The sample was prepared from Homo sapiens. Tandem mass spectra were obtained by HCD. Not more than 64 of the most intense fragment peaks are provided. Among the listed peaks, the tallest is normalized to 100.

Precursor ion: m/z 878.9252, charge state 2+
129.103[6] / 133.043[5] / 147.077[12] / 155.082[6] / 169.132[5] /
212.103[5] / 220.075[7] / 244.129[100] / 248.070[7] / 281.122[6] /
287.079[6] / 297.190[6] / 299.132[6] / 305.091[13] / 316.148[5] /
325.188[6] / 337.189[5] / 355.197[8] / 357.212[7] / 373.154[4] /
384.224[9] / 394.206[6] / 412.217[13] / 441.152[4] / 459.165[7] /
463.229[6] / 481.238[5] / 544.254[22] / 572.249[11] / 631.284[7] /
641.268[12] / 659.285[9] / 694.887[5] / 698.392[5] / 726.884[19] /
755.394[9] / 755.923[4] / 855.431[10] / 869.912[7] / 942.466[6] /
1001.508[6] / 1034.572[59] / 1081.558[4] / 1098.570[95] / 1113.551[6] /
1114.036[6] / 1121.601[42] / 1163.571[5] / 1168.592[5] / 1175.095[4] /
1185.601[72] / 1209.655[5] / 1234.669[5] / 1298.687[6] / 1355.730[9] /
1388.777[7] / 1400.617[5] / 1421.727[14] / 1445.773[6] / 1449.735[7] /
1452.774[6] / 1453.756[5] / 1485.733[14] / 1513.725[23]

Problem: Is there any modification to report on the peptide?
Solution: Yes. Modification entry: carbamidomethylation on C1 and oxidation on M10.

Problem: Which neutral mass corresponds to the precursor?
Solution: A neutral mass of 1755.836 Da follows from (m/z − 1.00728) × 2.

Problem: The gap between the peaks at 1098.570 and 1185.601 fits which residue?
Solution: Subtraction gives 87.031, which matches the residue mass of serine (S) (87.032).

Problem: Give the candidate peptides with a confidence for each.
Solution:
1. C(cam)SGPGLSPGM(ox)VRANLPQ: confident

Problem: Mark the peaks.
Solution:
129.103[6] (?) / 133.043[5] (a1) / 147.077[12] (y1) / 155.082[6] (internal GP) / 169.132[5] (?) /
212.103[5] (internal GPG) / 220.075[7] (a2) / 244.129[100] (y2) / 248.070[7] (b2) / 281.122[6] (?) /
287.079[6] (b3-H2O) / 297.190[6] (?) / 299.132[6] (internal SGPG) / 305.091[13] (b3) / 316.148[5] (?) /
325.188[6] (internal NLP) / 337.189[5] (?) / 355.197[8] (internal PGLS) / 357.212[7] (y3) / 373.154[4] (?) /
384.224[9] (?) / 394.206[6] (?) / 412.217[13] (?) / 441.152[4] (b5-H2O) / 459.165[7] (b5) /
463.229[6] (?) / 481.238[5] (?) / 544.254[22] (a6) / 572.249[11] (b6) / 631.284[7] (a7) /
641.268[12] (b7-H2O) / 659.285[9] (b7) / 694.887[5] (y14-CH4SO++) / 698.392[5] (y6) / 726.884[19] (y14++) /
755.394[9] (y15++) / 755.923[4] (?) / 855.431[10] (?) / 869.912[7] (prec-H2O++) / 942.466[6] (?) /
1001.508[6] (?) / 1034.572[59] (y10-CH4SO) / 1081.558[4] (?) / 1098.570[95] (y10) / 1113.551[6] (?) /
1114.036[6] (?) / 1121.601[42] (y11-CH4SO) / 1163.571[5] (?) / 1168.592[5] (?) / 1175.095[4] (?) /
1185.601[72] (y11) / 1209.655[5] (?) / 1234.669[5] (?) / 1298.687[6] (y12) / 1355.730[9] (?) /
1388.777[7] (?) / 1400.617[5] (?) / 1421.727[14] (?) / 1445.773[6] (?) / 1449.735[7] (?) /
1452.774[6] (?) / 1453.756[5] (?) / 1485.733[14] (a15) / 1513.725[23] (b15)

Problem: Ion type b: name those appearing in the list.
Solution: b2, b3, b5, b6, b7 and b15.

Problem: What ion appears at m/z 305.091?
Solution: m/z 305.091 represents b3, namely the first 3 residues (CSG), charge 1+.

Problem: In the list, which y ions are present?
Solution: y1, y2, y3, y6, y10, y11, y12, y14 and y15.